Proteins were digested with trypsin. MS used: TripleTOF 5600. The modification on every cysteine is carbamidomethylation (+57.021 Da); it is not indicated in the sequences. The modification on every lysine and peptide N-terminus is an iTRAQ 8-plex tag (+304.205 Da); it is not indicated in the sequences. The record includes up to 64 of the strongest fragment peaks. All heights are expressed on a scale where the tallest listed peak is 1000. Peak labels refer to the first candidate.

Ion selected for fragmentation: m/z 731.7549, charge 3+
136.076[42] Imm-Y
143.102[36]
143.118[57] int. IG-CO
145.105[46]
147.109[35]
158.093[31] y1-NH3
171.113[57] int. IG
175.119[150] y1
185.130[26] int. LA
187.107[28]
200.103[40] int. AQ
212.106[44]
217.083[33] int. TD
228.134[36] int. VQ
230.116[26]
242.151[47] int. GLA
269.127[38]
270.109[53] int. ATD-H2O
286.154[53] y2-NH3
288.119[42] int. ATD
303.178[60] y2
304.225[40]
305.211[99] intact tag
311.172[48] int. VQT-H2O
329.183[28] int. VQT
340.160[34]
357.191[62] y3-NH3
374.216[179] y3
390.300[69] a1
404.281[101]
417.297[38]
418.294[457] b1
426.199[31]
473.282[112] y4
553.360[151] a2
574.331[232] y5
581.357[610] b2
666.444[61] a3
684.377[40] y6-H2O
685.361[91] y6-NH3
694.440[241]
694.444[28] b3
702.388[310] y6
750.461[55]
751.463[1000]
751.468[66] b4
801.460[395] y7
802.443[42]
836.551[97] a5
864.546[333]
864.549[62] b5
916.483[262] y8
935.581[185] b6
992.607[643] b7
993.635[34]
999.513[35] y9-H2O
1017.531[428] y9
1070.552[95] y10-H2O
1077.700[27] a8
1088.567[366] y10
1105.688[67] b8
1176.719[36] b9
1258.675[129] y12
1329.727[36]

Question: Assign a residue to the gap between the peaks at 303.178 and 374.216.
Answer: The gap amounts to 71.038; the matching residue is alanine (A) at residue mass 71.037.

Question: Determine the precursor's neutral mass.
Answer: Taking the proton mass 1.00728 off the m/z and then multiplying by 3 gives 2192.243 Da.

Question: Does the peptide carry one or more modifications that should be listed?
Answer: No, there is none to report.

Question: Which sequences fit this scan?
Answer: LYIGLAGLATDVQTVAQR
Estimated confidence: 0.99
Other contenders: none close

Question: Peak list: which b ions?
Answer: b1, b2, b3, b4, b5, b6, b7, b8 and b9.

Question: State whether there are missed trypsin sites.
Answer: The peptide contains none.

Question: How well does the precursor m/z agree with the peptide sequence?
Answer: The calculated value is m/z 731.7563, and the resulting error is -2.0 ppm.